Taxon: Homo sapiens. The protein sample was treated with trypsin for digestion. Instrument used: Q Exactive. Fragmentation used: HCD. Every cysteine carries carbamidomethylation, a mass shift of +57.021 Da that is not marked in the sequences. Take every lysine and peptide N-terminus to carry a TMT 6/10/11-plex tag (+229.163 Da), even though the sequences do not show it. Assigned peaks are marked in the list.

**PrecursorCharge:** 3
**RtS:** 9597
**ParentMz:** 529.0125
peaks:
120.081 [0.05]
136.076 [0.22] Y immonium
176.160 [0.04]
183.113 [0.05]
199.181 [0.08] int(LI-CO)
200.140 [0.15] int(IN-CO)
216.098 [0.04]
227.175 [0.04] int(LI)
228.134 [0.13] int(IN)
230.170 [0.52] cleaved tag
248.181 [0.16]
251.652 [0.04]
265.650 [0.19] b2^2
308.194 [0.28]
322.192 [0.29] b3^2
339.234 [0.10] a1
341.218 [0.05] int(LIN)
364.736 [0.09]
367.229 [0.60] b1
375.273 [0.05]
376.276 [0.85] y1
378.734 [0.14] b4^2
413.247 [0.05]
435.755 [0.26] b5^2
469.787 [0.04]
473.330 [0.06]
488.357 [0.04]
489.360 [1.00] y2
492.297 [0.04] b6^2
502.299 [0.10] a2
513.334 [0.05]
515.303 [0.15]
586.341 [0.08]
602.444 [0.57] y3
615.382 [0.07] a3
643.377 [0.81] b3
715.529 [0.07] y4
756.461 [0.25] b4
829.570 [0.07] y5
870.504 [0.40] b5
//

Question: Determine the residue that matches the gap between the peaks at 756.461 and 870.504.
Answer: Measured gap 114.043 versus residue mass 114.043: a match to asparagine (N).

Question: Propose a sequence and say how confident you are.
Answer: {"HYLINILLK": 0.99}

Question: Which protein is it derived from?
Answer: Ral GTPase-activating protein subunit alpha-2 (RALGAPA2, Q2PPJ7), residues 1139 to 1147.

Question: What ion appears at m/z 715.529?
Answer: m/z 715.529, ion y4, the last 4 residues (ILLK), charge 1+.

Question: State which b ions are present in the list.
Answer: b1, b2, b3, b4, b5 and b6.

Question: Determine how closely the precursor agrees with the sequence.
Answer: theoretical_mz=529.0129; error=-0.8 ppm.